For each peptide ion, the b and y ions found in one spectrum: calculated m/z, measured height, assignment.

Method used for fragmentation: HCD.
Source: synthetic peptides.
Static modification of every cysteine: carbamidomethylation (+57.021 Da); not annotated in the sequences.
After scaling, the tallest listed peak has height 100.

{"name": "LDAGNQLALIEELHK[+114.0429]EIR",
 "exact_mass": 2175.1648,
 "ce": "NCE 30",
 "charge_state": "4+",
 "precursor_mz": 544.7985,
 "masses": [175.119,229.118,288.203,357.177,398.725,417.246,427.570,455.267,465.265,471.220,519.788,584.309,599.278,640.852,659.383,697.394,712.362,732.912,783.400,789.454,796.442,853.483,909.526,910.505,939.016,1038.569,1167.612,1280.696],
 "heights": [5,8,9,3,5,4,2,4,2,6,6,39,41,65,12,71,6,100,5,17,16,3,7,5,2,7,8,2],
 "assignment": ["y1","b2","y2","b4","y5++","y3","y9+++","y6++","y10+++","b5","y7++","y8++","b6","y9++","y4","y10++","b7","y11++","b8","y12++","y5","y13++","y6","y14++","y15++","y7","y8","y9"]}

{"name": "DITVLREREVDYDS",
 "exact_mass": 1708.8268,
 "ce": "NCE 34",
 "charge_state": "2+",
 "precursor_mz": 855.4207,
 "masses": [106.050,221.077,229.118,330.166,429.234,492.285,556.807,606.341,641.307,663.854,690.841,698.420,741.365,745.386,797.907,802.899,827.462,883.379,1012.422],
 "heights": [1,5,14,14,3,6,10,21,1,100,1,3,3,17,32,61,4,4,3],
 "assignment": ["y1","y2","b2","b3","b4","b8++","b9++","b10++","y10++","b11++","y11++","b6","y12++","b12++","y13++","b13++","b7","y7","y8"]}

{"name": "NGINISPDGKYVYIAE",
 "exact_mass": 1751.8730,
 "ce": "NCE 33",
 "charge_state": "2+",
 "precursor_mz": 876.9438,
 "masses": [148.060,172.072,219.098,285.156,399.199,512.283,599.315,996.511,1154.573,1159.574,1241.605,1258.643,1421.706,1468.732],
 "heights": [35,61,47,100,51,29,11,8,15,14,22,19,13,8],
 "assignment": ["y1","b2","y2","b3","b4","b5","b6","b10","y10","b11","y11","b12","b13","y13"]}

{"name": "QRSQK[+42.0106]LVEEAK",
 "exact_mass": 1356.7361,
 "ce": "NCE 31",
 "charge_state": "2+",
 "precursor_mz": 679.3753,
 "masses": [147.113,218.150,285.167,335.685,347.193,372.199,392.227,441.761,476.235,500.258,506.283,570.804,575.304,670.363,688.388,783.447,882.516,1011.558,1073.584,1140.601,1211.638],
 "heights": [45,76,8,27,22,2,26,19,33,8,18,10,15,100,11,46,52,59,7,75,42],
 "assignment": ["y1","y2","b2","b5++","y3","b3","b6++","b7++","y4","b4","b8++","b9++","y5","b5","y6","b6","b7","b8","y9","b9","b10"]}

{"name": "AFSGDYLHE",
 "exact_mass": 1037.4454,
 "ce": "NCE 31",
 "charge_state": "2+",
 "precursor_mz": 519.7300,
 "masses": [148.060,219.113,285.119,306.145,398.203,410.677,484.211,561.267,676.294,733.315,820.347,967.416],
 "heights": [2,35,53,4,10,2,2,12,6,25,100,3],
 "assignment": ["y1","b2","y2","b3","y3","y7++","y8++","y4","y5","y6","y7","y8"]}

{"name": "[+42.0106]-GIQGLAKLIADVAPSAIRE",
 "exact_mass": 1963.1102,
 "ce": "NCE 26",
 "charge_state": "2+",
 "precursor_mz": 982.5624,
 "masses": [213.123,304.162,341.182,398.203,417.246,488.283,511.287,575.315,582.325,672.367,691.904,710.420,727.422,743.405,783.964,812.475,823.504,842.473,876.504,909.036,933.046,936.588,957.500,1007.625,1028.537,1122.652,1141.621,1221.720,1254.705,1292.757,1382.800,1453.837,1623.943],
 "heights": [8,9,15,100,5,3,71,3,41,73,15,2,12,38,4,14,40,54,12,13,4,29,26,9,47,23,37,6,30,12,14,10,1],
 "assignment": ["b2","y2","b3","b4","y3","y4","b5","y5","b6","y6","y13++","b7","y14++","y7","y15++","y16++","b8","y8","y17++","b18++","y18++","b9","y9","b10","y10","b11","y11","b12","y12","b13","y13","y14","y16"]}

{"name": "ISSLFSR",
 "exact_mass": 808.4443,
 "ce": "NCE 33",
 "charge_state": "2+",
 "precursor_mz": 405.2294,
 "masses": [175.119,201.123,262.151,288.155,409.219,522.303,609.336,696.367],
 "heights": [32,19,7,2,25,11,65,100],
 "assignment": ["y1","b2","y2","b3","y3","y4","y5","y6"]}